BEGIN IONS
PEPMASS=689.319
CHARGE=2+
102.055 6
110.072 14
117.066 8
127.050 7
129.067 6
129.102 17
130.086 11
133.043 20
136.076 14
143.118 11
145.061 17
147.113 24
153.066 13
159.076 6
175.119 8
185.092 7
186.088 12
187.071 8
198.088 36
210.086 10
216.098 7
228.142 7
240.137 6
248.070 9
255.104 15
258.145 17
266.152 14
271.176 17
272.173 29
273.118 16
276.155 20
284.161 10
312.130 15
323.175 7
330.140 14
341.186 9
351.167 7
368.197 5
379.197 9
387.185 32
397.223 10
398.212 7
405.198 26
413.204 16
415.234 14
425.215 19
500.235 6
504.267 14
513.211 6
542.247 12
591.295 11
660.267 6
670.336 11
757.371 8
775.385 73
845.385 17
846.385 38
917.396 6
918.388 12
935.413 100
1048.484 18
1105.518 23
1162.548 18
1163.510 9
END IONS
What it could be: {"GSAGGLC[Carbamidomethyl]SPSVEEK": "99%"}
PTMs: carbamidomethylation on C7
Calculated monoisotopic mass: 1376.6242 Da
Explained intensity: 68%
Bond coverage: 11 of 13
Source protein: Bri3 binding protein (Bri3bp, Q5U3Z5)
Annotation:
| m/z | ion |
|---|---|
| 147.11 | y1 |
| 276.16 | y2 |
| 405.20 | y3 |
| 504.27 | y4 |
| 591.30 | y5 |
| 775.39 | y7 |
| 935.41 | y8 |
| 1105.52 | y10 |
| 1162.55 | y11 |
| 145.06 | b2 |
| 216.10 | b3 |
| 273.12 | b4 |
| 330.14 | b5 |
| 129.10 | y1-H2O |
| 130.09 | y1-NH3 |
| 258.15 | y2-H2O |
| 387.19 | y3-H2O |
| 670.34 | y6-H2O |
| 757.37 | y7-H2O |
| 917.40 | y8-H2O |
| 918.39 | y8-NH3 |
| 127.05 | b2-H2O |
| 198.09 | b3-H2O |
| 312.13 | b5-H2O |
| 425.22 | b6-H2O |
| 117.07 | a2 |
| 129.07 | int(AG) |
| 159.08 | int(SA) |
| 185.09 | int(SP) |
| 186.09 | int(AGG) |
| 248.07 | int(C[Carbamidomethyl]S) |
| 266.15 | int(PSV-H2O) |
| 284.16 | int(PSV) |
| 413.20 | int(PSVE) |
| 542.25 | int(PSVEE) |
| 102.06 | immonium E |
| 133.04 | immonium C(cam) |

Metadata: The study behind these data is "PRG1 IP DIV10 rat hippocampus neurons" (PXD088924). Origin (species): Rattus norvegicus. Experimental condition: material: primary hippocampal neurons, immunoprecipitate; time: 10 days in vitro. Proteolysis: trypsin. The instrument was Q Exactive HF-X. Fragments with a clear isotope pattern were recalculated as singly charged ions.